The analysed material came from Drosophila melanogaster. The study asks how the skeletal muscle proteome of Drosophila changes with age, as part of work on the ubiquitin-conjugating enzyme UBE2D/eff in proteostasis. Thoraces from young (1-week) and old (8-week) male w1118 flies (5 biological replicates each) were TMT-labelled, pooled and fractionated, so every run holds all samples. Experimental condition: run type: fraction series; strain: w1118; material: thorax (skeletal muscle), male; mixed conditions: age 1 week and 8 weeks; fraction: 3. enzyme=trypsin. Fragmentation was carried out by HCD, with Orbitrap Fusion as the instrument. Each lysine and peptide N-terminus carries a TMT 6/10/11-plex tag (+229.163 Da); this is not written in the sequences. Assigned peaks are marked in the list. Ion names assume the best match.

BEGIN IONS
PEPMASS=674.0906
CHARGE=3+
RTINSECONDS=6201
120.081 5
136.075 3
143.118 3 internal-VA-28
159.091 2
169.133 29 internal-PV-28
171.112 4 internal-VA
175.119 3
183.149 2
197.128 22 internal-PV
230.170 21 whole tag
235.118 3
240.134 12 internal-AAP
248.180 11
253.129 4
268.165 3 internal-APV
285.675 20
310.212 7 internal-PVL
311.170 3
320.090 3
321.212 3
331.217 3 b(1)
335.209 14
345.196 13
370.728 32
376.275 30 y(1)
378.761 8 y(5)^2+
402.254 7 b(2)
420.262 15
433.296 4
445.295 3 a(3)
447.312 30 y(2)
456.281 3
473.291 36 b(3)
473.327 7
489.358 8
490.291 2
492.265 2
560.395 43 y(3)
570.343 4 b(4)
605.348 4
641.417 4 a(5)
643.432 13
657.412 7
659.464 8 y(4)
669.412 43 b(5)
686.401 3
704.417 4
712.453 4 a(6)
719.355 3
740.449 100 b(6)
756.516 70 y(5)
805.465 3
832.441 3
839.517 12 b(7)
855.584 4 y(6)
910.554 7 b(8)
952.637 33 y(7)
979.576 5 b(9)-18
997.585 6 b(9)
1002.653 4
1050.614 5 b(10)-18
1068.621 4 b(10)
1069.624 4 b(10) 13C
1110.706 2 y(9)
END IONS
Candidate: TAAPVAVASAPVPVLAK [99%]
Mods: only the fixed ones | Molecular formula: C88[13C]8H164N20[15N]2O24 | Monoisotopic mass: 2019.2498 Da | Bond coverage: 16 of 16 | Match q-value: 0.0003 | Protein: Ccp84Ae (Ccp84Ae, O97062) | Residues: 22-38 | Species: Drosophila melanogaster | Stretches of unproven order: none